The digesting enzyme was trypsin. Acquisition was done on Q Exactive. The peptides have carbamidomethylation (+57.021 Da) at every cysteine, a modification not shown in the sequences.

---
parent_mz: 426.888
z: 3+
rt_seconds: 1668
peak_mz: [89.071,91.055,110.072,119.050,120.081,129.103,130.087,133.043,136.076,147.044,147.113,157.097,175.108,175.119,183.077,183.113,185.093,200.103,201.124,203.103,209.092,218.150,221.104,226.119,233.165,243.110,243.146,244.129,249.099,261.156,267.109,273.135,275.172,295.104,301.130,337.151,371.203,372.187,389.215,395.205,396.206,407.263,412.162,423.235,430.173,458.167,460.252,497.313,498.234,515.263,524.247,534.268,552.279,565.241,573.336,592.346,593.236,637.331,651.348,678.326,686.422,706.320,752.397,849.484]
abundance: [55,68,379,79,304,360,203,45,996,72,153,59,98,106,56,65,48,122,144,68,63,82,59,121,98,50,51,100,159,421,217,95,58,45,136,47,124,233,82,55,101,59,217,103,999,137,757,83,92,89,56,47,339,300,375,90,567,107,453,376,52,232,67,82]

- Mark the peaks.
  147.11 [y1], 261.16 [y2], 389.22 [y3], 460.25 [y4], 573.34 [y5], 686.42 [y6], 849.48 [y7], 430.17 [b3], 593.24 [b4], 706.32 [b5], 129.10 [y1-H2O], 130.09 [y1-NH3], 243.15 [y2-H2O], 244.13 [y2-NH3], 371.20 [y3-H2O], 372.19 [y3-NH3], 412.16 [b3-H2O], 565.24 [a4], 678.33 [a5], 200.10 [int AQ], 243.11 [int QN], 249.10 [int EH-H2O], 267.11 [int EH], 273.14 [int HY-CO], 301.13 [int HY], 110.07 [immonium H], 136.08 [immonium Y]

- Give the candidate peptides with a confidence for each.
  YEHYIIAQNK [99%]
Another precursor seems to contribute: TTVETFR [z=2] - 175.12 [y1], 203.10 [b2], 423.24 [y3], 552.28 [y4], 651.35 [y5], 752.40 [y6]